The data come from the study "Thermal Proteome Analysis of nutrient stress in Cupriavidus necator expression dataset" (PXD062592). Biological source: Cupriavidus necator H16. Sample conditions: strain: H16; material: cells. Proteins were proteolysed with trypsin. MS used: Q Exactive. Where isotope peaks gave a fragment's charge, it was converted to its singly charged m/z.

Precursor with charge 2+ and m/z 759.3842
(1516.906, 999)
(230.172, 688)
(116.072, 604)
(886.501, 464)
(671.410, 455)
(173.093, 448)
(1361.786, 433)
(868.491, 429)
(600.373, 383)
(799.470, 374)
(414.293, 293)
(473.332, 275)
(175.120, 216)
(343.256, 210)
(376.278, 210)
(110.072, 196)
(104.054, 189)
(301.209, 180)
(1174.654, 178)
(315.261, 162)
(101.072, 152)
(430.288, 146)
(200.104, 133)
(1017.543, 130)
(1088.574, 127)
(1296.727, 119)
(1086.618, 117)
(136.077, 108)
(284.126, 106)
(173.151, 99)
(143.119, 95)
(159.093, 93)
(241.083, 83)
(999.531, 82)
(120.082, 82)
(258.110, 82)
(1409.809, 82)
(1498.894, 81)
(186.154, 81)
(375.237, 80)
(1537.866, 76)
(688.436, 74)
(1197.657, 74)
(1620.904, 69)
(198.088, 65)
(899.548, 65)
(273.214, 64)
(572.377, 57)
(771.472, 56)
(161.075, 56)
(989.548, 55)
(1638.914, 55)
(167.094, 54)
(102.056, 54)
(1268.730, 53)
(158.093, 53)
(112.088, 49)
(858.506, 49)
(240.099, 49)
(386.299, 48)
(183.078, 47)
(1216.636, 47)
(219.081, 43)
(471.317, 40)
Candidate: [TMT6plex]-ALWAQSMAQEGP, probability 99%
Modified residues: a TMT 6/10/11-plex tag on the N-terminus | Molecular formula: C64[13C]4H105N16[15N]O20S | Theoretical neutral mass: 1516.7547 Da | Mass error: -0.6 ppm | Matched intensity: 55% | Cleavages seen: 11 of 11 | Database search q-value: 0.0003 | Stretches of unproven order: none
Peaks accounted for:
| m/z | ion |
|---|---|
| 116.072 | y1+ |
| 173.093 | y2+ |
| 301.209 | b1+ |
| 414.293 | b2+ |
| 600.373 | b3+ |
| 671.410 | b4+ |
| 799.470 | b5+ |
| 886.501 | b6+ |
| 1017.543 | b7+ |
| 1088.574 | b8+ |
| 1216.636 | b9+ |
| 284.126 | y3-H2O+ |
| 868.491 | b6-H2O+ |
| 999.531 | b7-H2O+ |
| 273.214 | a1+ |
| 386.299 | a2+ |
| 572.377 | a3+ |
| 771.472 | a5+ |
| 858.506 | a6+ |
| 989.548 | a7+ |
| 200.104 | int(AQ) |
| 219.081 | int(SM) |
| 240.099 | int(QE-H2O) |
| 258.110 | int(QE) |
| 101.072 | Q immonium |
| 102.056 | E immonium |
| 104.054 | M immonium |
| 159.093 | W immonium |
| 230.172 | whole tag |